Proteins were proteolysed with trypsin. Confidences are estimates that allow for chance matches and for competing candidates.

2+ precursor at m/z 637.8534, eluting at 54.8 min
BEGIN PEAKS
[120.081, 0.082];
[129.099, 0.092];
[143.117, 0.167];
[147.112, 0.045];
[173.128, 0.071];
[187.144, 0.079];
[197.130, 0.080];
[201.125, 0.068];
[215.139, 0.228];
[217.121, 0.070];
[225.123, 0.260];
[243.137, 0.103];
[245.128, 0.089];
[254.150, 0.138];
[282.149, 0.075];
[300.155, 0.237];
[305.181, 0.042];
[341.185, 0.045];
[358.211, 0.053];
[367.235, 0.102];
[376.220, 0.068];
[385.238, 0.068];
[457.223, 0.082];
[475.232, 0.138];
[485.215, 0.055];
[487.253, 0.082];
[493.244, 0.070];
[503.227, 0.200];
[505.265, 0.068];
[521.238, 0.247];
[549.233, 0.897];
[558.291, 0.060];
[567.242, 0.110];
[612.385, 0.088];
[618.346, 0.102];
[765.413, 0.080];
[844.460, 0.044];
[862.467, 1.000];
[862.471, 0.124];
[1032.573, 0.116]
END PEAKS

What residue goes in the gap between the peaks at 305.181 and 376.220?
The interval measures 71.039 and matches alanine (A), residue mass 71.037.

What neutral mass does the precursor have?
Using (m/z − 1.00728) × 2, the mass is 1273.692 Da.

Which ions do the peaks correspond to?
147.112 y1, 305.181 y3, 376.220 y4, 505.265 y5, 618.346 y6, 765.413 y7, 862.467 y8, 1032.573 y10, 243.137 b2, 300.155 b3, 201.125 y2-NH3, 358.211 y4-H2O, 487.253 y5-H2O, 844.460 y8-H2O, 225.123 b2-H2O, 215.139 a2, 245.128 PF internal, 558.291 PFIEA internal, 120.081 immonium F

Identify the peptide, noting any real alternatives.
#1 ELGIPFIEASAK, probability 0.99